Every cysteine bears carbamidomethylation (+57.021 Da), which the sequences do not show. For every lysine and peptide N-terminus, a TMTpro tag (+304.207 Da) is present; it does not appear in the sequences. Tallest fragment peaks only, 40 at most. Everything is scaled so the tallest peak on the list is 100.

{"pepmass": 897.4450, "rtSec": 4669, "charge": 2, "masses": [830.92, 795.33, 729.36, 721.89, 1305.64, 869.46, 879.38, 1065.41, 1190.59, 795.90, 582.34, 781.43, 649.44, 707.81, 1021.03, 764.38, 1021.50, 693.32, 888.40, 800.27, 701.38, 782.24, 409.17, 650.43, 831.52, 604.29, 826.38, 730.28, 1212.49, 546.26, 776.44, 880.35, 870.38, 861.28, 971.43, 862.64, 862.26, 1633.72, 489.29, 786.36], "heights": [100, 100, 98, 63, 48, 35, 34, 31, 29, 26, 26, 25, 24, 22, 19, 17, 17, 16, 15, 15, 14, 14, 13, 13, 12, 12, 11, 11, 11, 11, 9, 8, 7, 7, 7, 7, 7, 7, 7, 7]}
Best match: GGYFPAPPVDHFAD
ID confidence: very high
Modifications: only the fixed ones | Backbone bonds with an ion: 9 of 13 | Neutral mass: 1792.875 Da | Residues the ladder does not order: G1-Y3, A6-P7, P8-V9
Fragment matches:
* 489.29 = y4+
* 582.34 = b3+
* 604.29 = y5+
* 701.38 = a4+
* 707.81 = y13-H2O++
* 721.89 = b11++
* 729.36 = b4+
* 730.28 = b4+ 13C
* 786.36 = b12-H2O++
* 795.33 = b12++
* 800.27 = y7+
* 826.38 = b5+
* 830.92 = b13++
* 869.46 = a6+
* 879.38 = b6-H2O+
* 880.35 = b6-H2O+ 13C
* 888.40 = parent-H2O++
* 1065.41 = y10+
* 1190.59 = b9+
* 1212.49 = y11+
* 1305.64 = b10+

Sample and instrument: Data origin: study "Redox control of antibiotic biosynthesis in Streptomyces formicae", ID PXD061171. Derived from Streptomyces formicae. Recorded for this sample: material: whole-cell biomass; medium: SFM agar; time: 5 days growth. The peptides result from digestion with trypsin. The spectra come from Orbitrap Eclipse, and fragmentation was by CID. The fragment scans are low resolution (about ±0.5 m/z).